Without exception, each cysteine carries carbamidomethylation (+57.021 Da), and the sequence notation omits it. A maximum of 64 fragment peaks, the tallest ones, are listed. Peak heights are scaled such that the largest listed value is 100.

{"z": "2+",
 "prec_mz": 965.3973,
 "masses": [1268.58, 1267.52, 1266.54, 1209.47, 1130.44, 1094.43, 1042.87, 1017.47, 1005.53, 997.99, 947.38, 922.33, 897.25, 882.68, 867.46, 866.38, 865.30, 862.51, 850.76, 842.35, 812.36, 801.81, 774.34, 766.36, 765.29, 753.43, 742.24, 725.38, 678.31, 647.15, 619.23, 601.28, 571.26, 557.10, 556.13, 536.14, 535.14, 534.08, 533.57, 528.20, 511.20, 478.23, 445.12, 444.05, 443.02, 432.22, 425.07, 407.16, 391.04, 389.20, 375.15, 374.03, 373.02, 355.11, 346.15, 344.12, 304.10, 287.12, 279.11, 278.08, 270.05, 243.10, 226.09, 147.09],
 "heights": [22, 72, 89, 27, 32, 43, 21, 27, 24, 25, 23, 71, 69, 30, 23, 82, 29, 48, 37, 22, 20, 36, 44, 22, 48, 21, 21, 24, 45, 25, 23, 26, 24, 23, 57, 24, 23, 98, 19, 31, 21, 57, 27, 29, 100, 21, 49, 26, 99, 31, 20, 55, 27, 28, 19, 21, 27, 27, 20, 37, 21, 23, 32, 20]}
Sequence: CDDCIGDEVTSTVAEMK
Assignment confidence: firm
Modified residues: only the fixed ones
Calculated monoisotopic mass: 1928.7802 Da
Bonds covered: 11 of 16
Taxon: Trichodesmium erythraeum
Marked peaks: 147.09 (y1) | 278.08 (y2) | 373.02 (b3-H2O) | 391.04 (b3) | 407.16 (y3) | 478.23 (y4) | 647.15 (b5-NH3) | 678.31 (y6) | 765.29 (y7) | 766.36 (y7 iso1) | 866.38 (y8) | 867.46 (y8 iso1) | 947.38 (y9-H2O or b8-H2O) | 1094.43 (y10) | 1209.47 (y11) | 1266.54 (y12) | 1267.52 (y12 iso1)

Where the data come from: The sample is from Trichodesmium erythraeum IMS101. The digesting enzyme was trypsin. Instrument | Orbitrap Fusion. Fragment masses are of low resolution, good to about 0.5 m/z.